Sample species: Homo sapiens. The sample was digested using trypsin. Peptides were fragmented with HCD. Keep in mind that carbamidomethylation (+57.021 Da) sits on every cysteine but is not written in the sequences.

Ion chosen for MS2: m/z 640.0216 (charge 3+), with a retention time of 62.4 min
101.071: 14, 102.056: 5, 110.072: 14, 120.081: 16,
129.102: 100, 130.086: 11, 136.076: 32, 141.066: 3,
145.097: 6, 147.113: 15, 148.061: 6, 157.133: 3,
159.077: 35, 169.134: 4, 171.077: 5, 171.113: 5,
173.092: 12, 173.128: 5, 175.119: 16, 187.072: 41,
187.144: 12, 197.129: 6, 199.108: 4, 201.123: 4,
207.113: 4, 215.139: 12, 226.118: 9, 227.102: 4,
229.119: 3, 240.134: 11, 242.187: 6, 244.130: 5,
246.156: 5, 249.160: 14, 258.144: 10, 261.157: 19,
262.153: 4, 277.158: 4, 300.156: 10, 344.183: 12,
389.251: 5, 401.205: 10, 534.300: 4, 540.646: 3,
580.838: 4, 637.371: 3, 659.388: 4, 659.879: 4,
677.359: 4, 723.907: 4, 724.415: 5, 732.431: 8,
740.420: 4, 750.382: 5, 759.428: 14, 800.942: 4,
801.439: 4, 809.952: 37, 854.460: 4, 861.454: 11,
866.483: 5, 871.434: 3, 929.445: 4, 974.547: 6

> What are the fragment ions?
147.113: y1+ +K
261.157: y2+ +N
389.251: y3+ +K
732.431: y6+ +TEI
861.454: y7+ +E
974.547: y8+ +I
659.388: y11++ +KSK
723.907: y12++ +E
759.428: y13++ +A
809.952: y14++ +T
866.483: y15++ +L
187.072: b2+ +DA
300.156: b3+ +L
401.205: b4+ +T
129.102: y1-H2O+
130.086: y1-NH3+
244.130: y2-NH3+
800.942: y14-H2O++
801.439: y14-NH3++
159.077: a2+
344.183: internal IET
102.056: immonium E
724.415: y12++ isotope

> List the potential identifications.
DALTAEKSKIETEIKNK
Probability: 99%

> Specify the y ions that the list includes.
y1, y2, y3, y6, y7, y8, y11, y12, y13, y14 and y15.

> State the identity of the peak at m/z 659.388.
For m/z 659.388, the assignment is y11++: the last 11 residues (KSKIETEIKNK), charge 2+.

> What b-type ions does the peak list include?
b2, b3 and b4.